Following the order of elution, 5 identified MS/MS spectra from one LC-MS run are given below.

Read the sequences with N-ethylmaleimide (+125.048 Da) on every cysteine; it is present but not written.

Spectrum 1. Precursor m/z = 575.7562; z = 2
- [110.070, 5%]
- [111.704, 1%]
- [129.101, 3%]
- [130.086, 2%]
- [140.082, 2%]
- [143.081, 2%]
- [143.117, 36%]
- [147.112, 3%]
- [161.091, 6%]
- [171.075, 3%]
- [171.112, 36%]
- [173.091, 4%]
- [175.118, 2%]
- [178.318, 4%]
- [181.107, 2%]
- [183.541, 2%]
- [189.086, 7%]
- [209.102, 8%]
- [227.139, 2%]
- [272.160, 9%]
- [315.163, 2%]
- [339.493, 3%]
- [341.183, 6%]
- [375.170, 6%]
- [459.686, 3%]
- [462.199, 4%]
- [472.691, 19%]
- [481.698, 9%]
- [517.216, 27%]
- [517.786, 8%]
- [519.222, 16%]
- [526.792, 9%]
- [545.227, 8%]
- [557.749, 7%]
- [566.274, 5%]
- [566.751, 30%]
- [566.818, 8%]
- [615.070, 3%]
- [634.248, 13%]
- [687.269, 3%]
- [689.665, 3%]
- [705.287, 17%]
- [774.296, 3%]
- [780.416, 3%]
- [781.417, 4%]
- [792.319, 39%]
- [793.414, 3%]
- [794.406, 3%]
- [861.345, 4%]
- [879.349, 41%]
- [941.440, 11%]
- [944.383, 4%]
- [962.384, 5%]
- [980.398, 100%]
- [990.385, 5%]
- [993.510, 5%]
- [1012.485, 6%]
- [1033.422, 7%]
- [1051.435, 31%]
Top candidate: VATSSADGSCK
Posterior probability: 99%
PTMs: only the fixed ones
Order not shown by the fragments: none
Annotation:
- [110.070, 5%] (?)
- [111.704, 1%] (?)
- [129.101, 3%] (y1-H2O+)
- [130.086, 2%] (y1-NH3+)
- [140.082, 2%] (?)
- [143.081, 2%] (?)
- [143.117, 36%] (a2+)
- [147.112, 3%] (y1+)
- [161.091, 6%] (int(TS-CO))
- [171.075, 3%] (int(TS-H2O))
- [171.112, 36%] (b2+)
- [173.091, 4%] (int(AT))
- [175.118, 2%] (?)
- [178.318, 4%] (?)
- [181.107, 2%] (?)
- [183.541, 2%] (?)
- [189.086, 7%] (int(TS))
- [209.102, 8%] (?)
- [227.139, 2%] (?)
- [272.160, 9%] (b3+)
- [315.163, 2%] (?)
- [339.493, 3%] (?)
- [341.183, 6%] (b4-H2O+)
- [375.170, 6%] (y2+)
- [459.686, 3%] (?)
- [462.199, 4%] (y3+)
- [472.691, 19%] (?)
- [481.698, 9%] (y9-H2O++)
- [517.216, 27%] (y10-H2O++)
- [517.786, 8%] (?)
- [519.222, 16%] (y4+)
- [526.792, 9%] (?)
- [545.227, 8%] (?)
- [557.749, 7%] (?)
- [566.274, 5%] (?)
- [566.751, 30%] (parent-H2O++)
- [566.818, 8%] (?)
- [615.070, 3%] (?)
- [634.248, 13%] (y5+)
- [687.269, 3%] (y6-H2O+)
- [689.665, 3%] (?)
- [705.287, 17%] (y6+)
- [774.296, 3%] (?)
- [780.416, 3%] (?)
- [781.417, 4%] (?)
- [792.319, 39%] (y7+)
- [793.414, 3%] (?)
- [794.406, 3%] (?)
- [861.345, 4%] (y8-H2O+)
- [879.349, 41%] (y8+)
- [941.440, 11%] (?)
- [944.383, 4%] (?)
- [962.384, 5%] (y9-H2O+)
- [980.398, 100%] (y9+)
- [990.385, 5%] (?)
- [993.510, 5%] (?)
- [1012.485, 6%] (?)
- [1033.422, 7%] (y10-H2O+)
- [1051.435, 31%] (y10+)

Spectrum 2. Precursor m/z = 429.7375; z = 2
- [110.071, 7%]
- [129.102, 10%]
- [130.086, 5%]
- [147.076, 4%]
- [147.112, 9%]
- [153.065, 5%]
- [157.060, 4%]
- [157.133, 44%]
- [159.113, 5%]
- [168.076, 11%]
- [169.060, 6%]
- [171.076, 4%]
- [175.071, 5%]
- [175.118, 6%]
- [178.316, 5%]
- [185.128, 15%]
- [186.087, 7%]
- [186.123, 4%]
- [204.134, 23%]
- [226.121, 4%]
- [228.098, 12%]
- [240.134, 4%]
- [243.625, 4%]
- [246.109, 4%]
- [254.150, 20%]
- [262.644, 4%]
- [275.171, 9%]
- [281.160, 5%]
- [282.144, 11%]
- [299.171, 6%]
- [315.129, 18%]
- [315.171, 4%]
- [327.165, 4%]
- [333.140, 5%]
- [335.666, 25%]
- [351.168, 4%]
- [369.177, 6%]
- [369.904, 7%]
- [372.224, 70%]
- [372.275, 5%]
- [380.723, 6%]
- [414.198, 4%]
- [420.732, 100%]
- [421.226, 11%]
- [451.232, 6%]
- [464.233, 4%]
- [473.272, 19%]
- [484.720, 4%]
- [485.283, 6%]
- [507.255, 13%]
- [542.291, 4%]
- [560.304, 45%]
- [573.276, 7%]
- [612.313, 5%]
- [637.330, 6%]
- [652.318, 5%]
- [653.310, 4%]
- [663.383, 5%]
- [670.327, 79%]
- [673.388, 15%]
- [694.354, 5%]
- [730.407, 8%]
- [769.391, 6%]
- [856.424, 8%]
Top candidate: QGISTPAGK
Posterior probability: 99%
PTMs: none
Order not shown by the fragments: none
Annotation:
- [110.071, 7%] (?)
- [129.102, 10%] (y1-H2O+)
- [130.086, 5%] (y1-NH3+)
- [147.076, 4%] (?)
- [147.112, 9%] (y1+)
- [153.065, 5%] (?)
- [157.060, 4%] (?)
- [157.133, 44%] (?)
- [159.113, 5%] (?)
- [168.076, 11%] (b2-H2O+)
- [169.060, 6%] (b2-NH3+)
- [171.076, 4%] (?)
- [175.071, 5%] (?)
- [175.118, 6%] (?)
- [178.316, 5%] (?)
- [185.128, 15%] (?)
- [186.087, 7%] (b2+)
- [186.123, 4%] (y2-H2O+)
- [204.134, 23%] (y2+)
- [226.121, 4%] (?)
- [228.098, 12%] (?)
- [240.134, 4%] (?)
- [243.625, 4%] (?)
- [246.109, 4%] (?)
- [254.150, 20%] (?)
- [262.644, 4%] (?)
- [275.171, 9%] (y3+)
- [281.160, 5%] (b3-H2O+)
- [282.144, 11%] (b3-NH3+)
- [299.171, 6%] (b3+)
- [315.129, 18%] (?)
- [315.171, 4%] (?)
- [327.165, 4%] (int(TPAG))
- [333.140, 5%] (?)
- [335.666, 25%] (?)
- [351.168, 4%] (?)
- [369.177, 6%] (b4-NH3+)
- [369.904, 7%] (?)
- [372.224, 70%] (y4+)
- [372.275, 5%] (?)
- [380.723, 6%] (?)
- [414.198, 4%] (?)
- [420.732, 100%] (parent-H2O++)
- [421.226, 11%] (parent-NH3++)
- [451.232, 6%] (?)
- [464.233, 4%] (?)
- [473.272, 19%] (y5+)
- [484.720, 4%] (?)
- [485.283, 6%] (?)
- [507.255, 13%] (?)
- [542.291, 4%] (y6-H2O+)
- [560.304, 45%] (y6+)
- [573.276, 7%] (?)
- [612.313, 5%] (?)
- [637.330, 6%] (b7-H2O+)
- [652.318, 5%] (?)
- [653.310, 4%] (?)
- [663.383, 5%] (?)
- [670.327, 79%] (?)
- [673.388, 15%] (y7+)
- [694.354, 5%] (b8-H2O+)
- [730.407, 8%] (y8+)
- [769.391, 6%] (?)
- [856.424, 8%] (?)

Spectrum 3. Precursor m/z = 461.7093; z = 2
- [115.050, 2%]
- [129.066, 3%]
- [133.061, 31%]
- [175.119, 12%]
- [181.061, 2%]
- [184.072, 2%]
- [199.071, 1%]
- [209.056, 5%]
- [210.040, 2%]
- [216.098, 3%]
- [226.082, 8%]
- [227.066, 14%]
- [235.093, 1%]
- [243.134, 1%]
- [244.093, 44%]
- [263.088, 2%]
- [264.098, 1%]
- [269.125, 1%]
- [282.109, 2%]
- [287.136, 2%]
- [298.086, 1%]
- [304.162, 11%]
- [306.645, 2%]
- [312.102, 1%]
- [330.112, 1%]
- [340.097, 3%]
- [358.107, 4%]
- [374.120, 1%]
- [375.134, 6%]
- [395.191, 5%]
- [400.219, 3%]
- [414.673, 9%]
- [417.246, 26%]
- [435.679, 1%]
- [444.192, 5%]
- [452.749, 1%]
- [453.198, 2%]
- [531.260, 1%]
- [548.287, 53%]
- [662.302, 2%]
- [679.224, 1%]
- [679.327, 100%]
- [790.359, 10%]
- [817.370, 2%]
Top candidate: DQMMLER
Posterior probability: 99%
PTMs: none
Order not shown by the fragments: D1-Q2
Annotation:
- [115.050, 2%] (?)
- [129.066, 3%] (?)
- [133.061, 31%] (?)
- [175.119, 12%] (y1+)
- [181.061, 2%] (?)
- [184.072, 2%] (?)
- [199.071, 1%] (?)
- [209.056, 5%] (?)
- [210.040, 2%] (?)
- [216.098, 3%] (a2+)
- [226.082, 8%] (b2-H2O+)
- [227.066, 14%] (b2-NH3+)
- [235.093, 1%] (int(MM-CO))
- [243.134, 1%] (int(LE))
- [244.093, 44%] (b2+)
- [263.088, 2%] (int(MM))
- [264.098, 1%] (?)
- [269.125, 1%] (?)
- [282.109, 2%] (?)
- [287.136, 2%] (y2-NH3+)
- [298.086, 1%] (?)
- [304.162, 11%] (y2+)
- [306.645, 2%] (?)
- [312.102, 1%] (?)
- [330.112, 1%] (?)
- [340.097, 3%] (?)
- [358.107, 4%] (b3-NH3+)
- [374.120, 1%] (?)
- [375.134, 6%] (b3+)
- [395.191, 5%] (y6-H2O++)
- [400.219, 3%] (y3-NH3+)
- [414.673, 9%] (?)
- [417.246, 26%] (y3+)
- [435.679, 1%] (?)
- [444.192, 5%] (?)
- [452.749, 1%] (?)
- [453.198, 2%] (parent-NH3++)
- [531.260, 1%] (y4-NH3+)
- [548.287, 53%] (y4+)
- [662.302, 2%] (y5-NH3+)
- [679.224, 1%] (?)
- [679.327, 100%] (y5+)
- [790.359, 10%] (y6-NH3+)
- [817.370, 2%] (?)

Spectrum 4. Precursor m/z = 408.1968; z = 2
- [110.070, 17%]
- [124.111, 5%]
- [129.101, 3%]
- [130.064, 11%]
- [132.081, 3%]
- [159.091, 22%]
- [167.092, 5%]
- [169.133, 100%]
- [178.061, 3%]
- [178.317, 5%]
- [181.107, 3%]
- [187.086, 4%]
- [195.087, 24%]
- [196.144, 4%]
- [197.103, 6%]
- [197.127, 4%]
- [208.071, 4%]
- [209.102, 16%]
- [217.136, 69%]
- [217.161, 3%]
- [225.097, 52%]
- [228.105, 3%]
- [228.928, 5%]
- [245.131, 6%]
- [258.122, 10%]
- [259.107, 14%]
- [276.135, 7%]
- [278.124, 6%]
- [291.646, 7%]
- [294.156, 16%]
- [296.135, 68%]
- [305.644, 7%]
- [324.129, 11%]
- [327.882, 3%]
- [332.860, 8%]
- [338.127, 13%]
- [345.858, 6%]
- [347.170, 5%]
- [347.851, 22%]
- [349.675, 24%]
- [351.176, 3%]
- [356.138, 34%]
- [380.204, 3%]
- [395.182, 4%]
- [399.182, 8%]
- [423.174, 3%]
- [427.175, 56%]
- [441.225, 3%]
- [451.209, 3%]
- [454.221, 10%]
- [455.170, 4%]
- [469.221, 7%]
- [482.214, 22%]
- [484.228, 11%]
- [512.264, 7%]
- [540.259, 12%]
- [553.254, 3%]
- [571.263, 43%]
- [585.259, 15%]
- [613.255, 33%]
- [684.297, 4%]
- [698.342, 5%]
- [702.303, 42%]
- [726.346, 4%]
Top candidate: LMSHAWA
Posterior probability: 99%
PTMs: none
Order not shown by the fragments: none
Annotation:
- [110.070, 17%] (H immonium)
- [124.111, 5%] (?)
- [129.101, 3%] (?)
- [130.064, 11%] (?)
- [132.081, 3%] (?)
- [159.091, 22%] (W immonium)
- [167.092, 5%] (?)
- [169.133, 100%] (?)
- [178.061, 3%] (?)
- [178.317, 5%] (?)
- [181.107, 3%] (?)
- [187.086, 4%] (?)
- [195.087, 24%] (?)
- [196.144, 4%] (?)
- [197.103, 6%] (?)
- [197.127, 4%] (?)
- [208.071, 4%] (?)
- [209.102, 16%] (?)
- [217.136, 69%] (a2+)
- [217.161, 3%] (?)
- [225.097, 52%] (?)
- [228.105, 3%] (?)
- [228.928, 5%] (?)
- [245.131, 6%] (b2+)
- [258.122, 10%] (y2-H2O+)
- [259.107, 14%] (?)
- [276.135, 7%] (y2+)
- [278.124, 6%] (int(SHA-H2O))
- [291.646, 7%] (?)
- [294.156, 16%] (?)
- [296.135, 68%] (int(SHA))
- [305.644, 7%] (?)
- [324.129, 11%] (?)
- [327.882, 3%] (?)
- [332.860, 8%] (?)
- [338.127, 13%] (int(MSH-H2O))
- [345.858, 6%] (?)
- [347.170, 5%] (y3+)
- [347.851, 22%] (?)
- [349.675, 24%] (?)
- [351.176, 3%] (?)
- [356.138, 34%] (int(MSH))
- [380.204, 3%] (?)
- [395.182, 4%] (int(HAW))
- [399.182, 8%] (?)
- [423.174, 3%] (?)
- [427.175, 56%] (int(MSHA))
- [441.225, 3%] (a4+)
- [451.209, 3%] (b4-H2O+)
- [454.221, 10%] (?)
- [455.170, 4%] (?)
- [469.221, 7%] (b4+)
- [482.214, 22%] (int(SHAW))
- [484.228, 11%] (y4+)
- [512.264, 7%] (a5+)
- [540.259, 12%] (b5+)
- [553.254, 3%] (y5-H2O+)
- [571.263, 43%] (y5+)
- [585.259, 15%] (?)
- [613.255, 33%] (?)
- [684.297, 4%] (y6-H2O+)
- [698.342, 5%] (a6+)
- [702.303, 42%] (y6+)
- [726.346, 4%] (b6+)

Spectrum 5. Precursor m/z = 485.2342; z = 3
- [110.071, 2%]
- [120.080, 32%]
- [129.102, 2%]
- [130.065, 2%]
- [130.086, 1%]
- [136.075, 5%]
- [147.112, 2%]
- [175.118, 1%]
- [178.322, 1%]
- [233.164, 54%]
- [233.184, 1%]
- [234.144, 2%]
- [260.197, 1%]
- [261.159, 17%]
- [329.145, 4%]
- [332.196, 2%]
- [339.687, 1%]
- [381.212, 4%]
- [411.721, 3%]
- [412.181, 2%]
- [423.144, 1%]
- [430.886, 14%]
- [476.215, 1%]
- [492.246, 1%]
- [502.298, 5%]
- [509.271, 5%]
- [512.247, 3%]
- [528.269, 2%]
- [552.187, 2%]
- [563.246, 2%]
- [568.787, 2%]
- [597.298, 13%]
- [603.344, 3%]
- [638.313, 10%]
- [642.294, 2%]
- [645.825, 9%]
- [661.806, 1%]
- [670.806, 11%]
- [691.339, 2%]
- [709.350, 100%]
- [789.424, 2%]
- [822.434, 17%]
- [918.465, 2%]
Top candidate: LGCHEWTGGQIK
Posterior probability: 90%
PTMs: only the fixed ones
Order not shown by the fragments: G8-Q10
Annotation:
- [110.071, 2%] (H immonium)
- [120.080, 32%] (?)
- [129.102, 2%] (y1-H2O+)
- [130.065, 2%] (?)
- [130.086, 1%] (y1-NH3+)
- [136.075, 5%] (?)
- [147.112, 2%] (y1+)
- [175.118, 1%] (?)
- [178.322, 1%] (?)
- [233.164, 54%] (?)
- [233.184, 1%] (?)
- [234.144, 2%] (?)
- [260.197, 1%] (y2+)
- [261.159, 17%] (?)
- [329.145, 4%] (?)
- [332.196, 2%] (?)
- [339.687, 1%] (?)
- [381.212, 4%] (?)
- [411.721, 3%] (?)
- [412.181, 2%] (?)
- [423.144, 1%] (?)
- [430.886, 14%] (?)
- [476.215, 1%] (?)
- [492.246, 1%] (?)
- [502.298, 5%] (y5+)
- [509.271, 5%] (?)
- [512.247, 3%] (?)
- [528.269, 2%] (y9++)
- [552.187, 2%] (?)
- [563.246, 2%] (?)
- [568.787, 2%] (?)
- [597.298, 13%] (?)
- [603.344, 3%] (y6+)
- [638.313, 10%] (?)
- [642.294, 2%] (y10++)
- [645.825, 9%] (?)
- [661.806, 1%] (y11-H2O++)
- [670.806, 11%] (y11++)
- [691.339, 2%] (?)
- [709.350, 100%] (?)
- [789.424, 2%] (y7+)
- [822.434, 17%] (?)
- [918.465, 2%] (y8+)
Probable second peptide in the scan: FLAEQFSK (2+, m/z 485.26): y2+ at 234.144, b2+ at 261.159, b3+ at 332.196, y3+ at 381.212, y4+ at 509.271, y5+ at 638.313, y6+ at 709.350, y7+ at 822.434

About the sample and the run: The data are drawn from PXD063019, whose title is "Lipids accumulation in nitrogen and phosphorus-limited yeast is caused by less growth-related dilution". The study covers Yarrowia lipolytica and Rhodotorula toruloides. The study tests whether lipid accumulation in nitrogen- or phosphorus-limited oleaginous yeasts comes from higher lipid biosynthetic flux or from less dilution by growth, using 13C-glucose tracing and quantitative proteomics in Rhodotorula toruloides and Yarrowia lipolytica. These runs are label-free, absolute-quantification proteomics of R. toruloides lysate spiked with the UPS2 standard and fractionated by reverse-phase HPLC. Cryomilled cells lysed in SDS, reduced, NEM-alkylated, methanol-chloroform precipitated, UPS2 spiked, LysC/trypsin digested, medium-pH reverse-phase fractionated into 24 fractions; label-free DDA on nLC-1200 with Orbitrap Fusion Lumos, 90-min gradient. Recorded for this sample: strain: IFO0880; material: cells; method: label-free data-dependent acquisition, Orbitrap Fusion Lumos. Digestion protease: trypsin. Frag. method: HCD.